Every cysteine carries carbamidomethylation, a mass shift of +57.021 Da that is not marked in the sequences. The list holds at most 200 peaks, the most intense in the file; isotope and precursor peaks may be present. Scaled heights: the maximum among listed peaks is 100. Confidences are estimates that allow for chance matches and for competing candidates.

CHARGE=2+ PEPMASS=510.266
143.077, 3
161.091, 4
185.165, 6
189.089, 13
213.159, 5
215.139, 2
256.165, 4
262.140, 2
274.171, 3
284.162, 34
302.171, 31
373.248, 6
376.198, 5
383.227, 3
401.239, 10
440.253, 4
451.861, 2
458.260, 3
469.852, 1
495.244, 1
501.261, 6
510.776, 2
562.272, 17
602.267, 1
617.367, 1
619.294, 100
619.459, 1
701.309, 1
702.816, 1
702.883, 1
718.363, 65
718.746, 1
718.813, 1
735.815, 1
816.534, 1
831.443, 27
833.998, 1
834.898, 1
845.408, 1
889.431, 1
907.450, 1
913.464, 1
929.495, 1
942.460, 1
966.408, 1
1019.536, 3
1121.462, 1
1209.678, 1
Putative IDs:
1. STIVGWNSR	firm
Theoretical neutral mass: 1018.5196 Da; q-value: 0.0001; Residues whose order the peaks leave open: S1-T2, N7-S8
Ion assignments: 161.091 a2 | 185.165 internal IV-CO | 189.089 b2 | 213.159 internal IV | 215.139 internal TI | 284.162 b3-H2O | 302.171 b3 | 376.198 y3 | 383.227 b4-H2O | 401.239 b4 | 440.253 b5-H2O | 458.260 b5 | 501.261 parent-H2O++ | 562.272 y4 | 602.267 y5-NH3 | 619.294 y5 | 718.363 y6 | 831.443 y7 | 845.408 b8

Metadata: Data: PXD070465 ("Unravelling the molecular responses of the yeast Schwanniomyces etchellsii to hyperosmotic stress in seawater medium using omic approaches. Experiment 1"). Sample conditions: organism: Schwanniomyces etchellsii; strain: CECT 11406; material: yeast cells. Peptides were produced with trypsin as the protease. Instrument of acquisition: TripleTOF 6600+.